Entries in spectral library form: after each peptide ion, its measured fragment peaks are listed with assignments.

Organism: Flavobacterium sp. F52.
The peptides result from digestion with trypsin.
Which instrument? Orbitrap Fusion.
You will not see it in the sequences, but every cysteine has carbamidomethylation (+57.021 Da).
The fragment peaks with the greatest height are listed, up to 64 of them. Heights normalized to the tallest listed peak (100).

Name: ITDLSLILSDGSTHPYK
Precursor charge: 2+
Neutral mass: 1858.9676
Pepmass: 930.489
# Mass	I	Ion
229.117	8.9	int. DL
287.136	9.4
310.178	10.1	y2
312.158	20.9	b3-H2O
330.163	20.2	b3
331.173	10.1
381.175	8.2
394.213	10.1
397.245	10.8
399.183	10.6
404.205	9.2
407.227	34.6	y3
417.199	10.8	int. TDLS
443.254	8.5	b4
450.211	9.6
457.260	9.2
485.283	8.5
512.270	44.2	b5-H2O
513.280	11.8
530.282	66.1	b5
532.282	11.5
549.310	8.3
553.773	9.0
587.251	9.7
597.371	23.8
615.370	10.3	a6
625.362	44.5	b6-H2O
643.368	72.7	b6
654.378	11.0
686.343	14.3
687.368	13.0
698.304	10.1
705.378	10.3
709.361	22.1	y13(2+)
725.342	9.4
729.451	13.6
739.453	8.9
751.880	9.2
756.447	49.6	b7
759.352	16.2
759.837	11.7
764.444	9.7
765.913	20.2	y14(2+)
789.385	42.3	y7
823.923	18.4
856.971	11.1
873.935	8.7	y16(2+)
874.447	15.8
874.952	29.0
904.399	20.0	y8
921.483	12.0	parent-H2O(2+)
922.473	10.3
932.466	100.0
940.488	9.0
991.451	41.4	y9
1011.508	8.3
1013.516	8.2
1086.522	15.5	y10-H2O
1104.539	38.3	y10
1199.610	11.8	y11-H2O
1214.643	9.7
1217.619	12.7	y11
1219.618	13.4
1331.725	8.3
Estimated probability: 99%

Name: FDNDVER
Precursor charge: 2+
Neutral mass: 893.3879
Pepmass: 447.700
# Mass	I	Ion
217.098	2.6
225.105	1.3
230.079	1.6
235.110	2.8	a2
239.114	2.3
247.114	1.6
262.119	1.4
263.105	3.2	b2
265.117	1.6
276.173	1.3
286.152	1.4	y2-H2O
287.136	1.5	y2-NH3
299.643	1.2
304.162	7.3	y2
314.142	1.8
328.077	1.4
332.190	1.6
345.103	5.1	int. DND
353.156	1.7
379.169	2.0
386.201	1.9	y3-NH3
390.743	1.3
398.226	4.1
399.150	1.9
403.229	19.2	y3
405.225	2.2
438.233	1.7
438.732	2.1
444.172	1.7	int. DNDV
445.274	3.1
452.225	5.0
458.184	1.5	int. NDVE
488.258	5.1
492.171	2.2	b4
500.243	1.4	y4-H2O
501.236	2.5	y4-NH3
512.280	1.3
518.254	18.5	y4
528.243	1.7
544.347	2.6
559.300	8.8
565.310	1.8
578.304	1.7
598.245	4.3
601.342	7.5
614.290	1.6	y5-H2O
615.273	13.5	y5-NH3
632.296	73.3	y5
643.267	4.5
643.419	2.2
653.271	4.6
658.385	11.5
660.330	1.5
672.383	10.6
680.371	1.4
712.287	3.7
713.313	1.7
729.310	3.2	y6-H2O
730.298	25.9	y6-NH3
747.323	100.0	y6
757.313	1.5
758.293	8.9
766.352	2.8
767.344	1.5
Estimated probability: 99%

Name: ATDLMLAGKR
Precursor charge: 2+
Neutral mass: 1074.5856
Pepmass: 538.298
# Mass	I	Ion
202.125	1.5
217.081	1.8	int. TD
229.117	1.9	int. DL
270.110	16.7	b3-H2O
288.119	16.2	b3
296.125	1.5
314.136	2.1
330.165	6.6	int. TDL
338.197	1.5	y6(2+)
343.208	4.0	y3-NH3
357.180	2.0
360.233	11.4	y3
373.205	10.1	a4
383.198	3.2
394.746	3.8	y7(2+)
395.244	4.7
399.214	1.4
401.201	10.8	b4
414.244	4.9	y4-NH3
415.254	1.7
419.263	1.8
431.270	41.1	y4
431.297	2.1
438.234	1.3
443.259	1.9
452.255	8.2	y8(2+)
456.243	2.0
458.248	2.6
461.201	1.5	int. TDLM
488.231	2.3
493.779	1.9	y9-H2O(2+)
502.779	9.1	y9(2+)
504.250	2.1	a5
506.262	1.5
507.770	2.2
509.770	1.7
514.232	2.1	b5-H2O
514.285	1.7
516.239	1.6
520.776	2.1
525.257	1.4
526.275	1.3
527.326	3.3	y5-NH3
529.289	5.6	parent-H2O(2+)
529.776	2.8
532.240	1.7	b5
544.285	1.4
544.354	77.1	y5
600.317	1.7
614.318	1.5
657.349	1.8
658.367	7.3	y6-NH3
660.360	1.6
668.293	1.4
675.394	100.0	y6
764.380	2.8
765.396	1.6
788.478	33.0	y7
846.422	2.2
860.410	1.6
877.428	2.7
903.506	45.5	y8
988.522	1.5
1004.552	2.6	y9
Estimated probability: 99%